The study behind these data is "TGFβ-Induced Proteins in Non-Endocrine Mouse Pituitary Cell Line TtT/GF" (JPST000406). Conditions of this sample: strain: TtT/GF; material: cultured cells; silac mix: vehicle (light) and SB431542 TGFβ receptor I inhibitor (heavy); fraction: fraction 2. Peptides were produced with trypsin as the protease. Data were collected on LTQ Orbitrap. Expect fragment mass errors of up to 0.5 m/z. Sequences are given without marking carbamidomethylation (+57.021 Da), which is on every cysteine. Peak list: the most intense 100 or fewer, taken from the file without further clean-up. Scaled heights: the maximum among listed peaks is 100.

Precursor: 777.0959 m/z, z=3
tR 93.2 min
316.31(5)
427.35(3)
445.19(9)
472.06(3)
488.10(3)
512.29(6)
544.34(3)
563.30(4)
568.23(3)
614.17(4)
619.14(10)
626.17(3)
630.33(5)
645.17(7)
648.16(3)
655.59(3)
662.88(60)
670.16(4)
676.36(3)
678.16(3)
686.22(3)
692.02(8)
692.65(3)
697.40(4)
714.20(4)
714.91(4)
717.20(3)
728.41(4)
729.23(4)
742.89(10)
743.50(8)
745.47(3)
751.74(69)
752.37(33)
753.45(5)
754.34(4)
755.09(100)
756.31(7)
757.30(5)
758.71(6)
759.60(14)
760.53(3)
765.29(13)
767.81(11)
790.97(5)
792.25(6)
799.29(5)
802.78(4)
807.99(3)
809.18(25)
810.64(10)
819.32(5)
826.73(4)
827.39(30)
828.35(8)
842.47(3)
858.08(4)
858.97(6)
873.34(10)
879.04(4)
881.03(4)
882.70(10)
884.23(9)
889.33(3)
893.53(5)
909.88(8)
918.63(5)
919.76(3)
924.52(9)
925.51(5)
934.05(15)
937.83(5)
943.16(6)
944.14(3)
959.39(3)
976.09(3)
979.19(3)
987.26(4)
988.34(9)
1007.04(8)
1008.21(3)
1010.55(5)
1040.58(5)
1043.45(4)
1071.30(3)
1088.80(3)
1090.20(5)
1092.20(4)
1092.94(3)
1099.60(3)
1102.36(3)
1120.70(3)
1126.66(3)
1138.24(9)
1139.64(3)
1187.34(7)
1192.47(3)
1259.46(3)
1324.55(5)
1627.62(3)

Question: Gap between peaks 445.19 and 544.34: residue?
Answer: The gap amounts to 99.15; the matching residue is valine (V) at residue mass 99.07.

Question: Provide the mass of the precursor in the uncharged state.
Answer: From (m/z − 1.00728) × 3 we get 2328.266 Da.

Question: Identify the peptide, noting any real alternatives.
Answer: LGEIVTTIPTIGFNVETVEYK[+6.0201] (confidence 99%)

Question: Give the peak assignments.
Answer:
y3 445.19
y4 544.34
y7 873.34
y13^2 751.74
y15^2 858.97
b5 512.29
b8 827.39
b9 924.52
y13-H2O^2 742.89
b13-H2O^2 662.88
b18-H2O^2 934.05
b8 M+1 828.35
b9 M+1 925.51

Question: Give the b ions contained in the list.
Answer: b5, b8 and b9.

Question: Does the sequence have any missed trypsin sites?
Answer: Count: 0.